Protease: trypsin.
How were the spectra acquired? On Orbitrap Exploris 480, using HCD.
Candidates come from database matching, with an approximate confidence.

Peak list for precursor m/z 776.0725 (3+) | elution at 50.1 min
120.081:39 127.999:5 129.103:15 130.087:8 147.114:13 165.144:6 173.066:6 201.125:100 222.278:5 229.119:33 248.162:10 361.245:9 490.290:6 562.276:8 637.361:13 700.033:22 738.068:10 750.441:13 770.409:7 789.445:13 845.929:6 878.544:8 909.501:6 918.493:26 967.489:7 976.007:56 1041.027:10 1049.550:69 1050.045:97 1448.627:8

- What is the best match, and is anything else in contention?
  DLFDEETRAELEKIFELTK, very high, 99%

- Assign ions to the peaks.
  120.081 = immonium F, 129.103 = y1-H2O, 130.087 = y1-NH3, 147.114 = y1, 201.125 = a2, 229.119 = b2, 248.162 = y2, 361.245 = y3, 490.290 = y4, 637.361 = y5, 700.033 = y17+++, 750.441 = y6, 789.445 = y13++, 878.544 = y7, 909.501 = y15-H2O++, 918.493 = y15++, 967.489 = y16-NH3++, 976.007 = y16++, 1041.027 = y17-NH3++, 1049.550 = y17++, 1050.045 = y17++ isotope